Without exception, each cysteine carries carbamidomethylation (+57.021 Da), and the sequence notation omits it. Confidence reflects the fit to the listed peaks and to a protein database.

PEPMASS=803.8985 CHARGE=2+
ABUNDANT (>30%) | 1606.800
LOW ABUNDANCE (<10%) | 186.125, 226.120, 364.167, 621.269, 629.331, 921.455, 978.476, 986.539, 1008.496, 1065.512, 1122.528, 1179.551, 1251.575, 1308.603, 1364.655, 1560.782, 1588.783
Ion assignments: nothing assigned
First choice: no confident match

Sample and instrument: Sample origin: Diplonema papillatum. Conditions of this sample: strain: ATCC 50162; material: cells; medium: ocean salt medium with 1% horse serum and 0.04% yeast extract; time: late exponential phase. For digestion, trypsin was used. Measured on LTQ Orbitrap Elite. These are deconvoluted peaks, so an ion of higher charge, the precursor included, can appear at its 1+ m/z.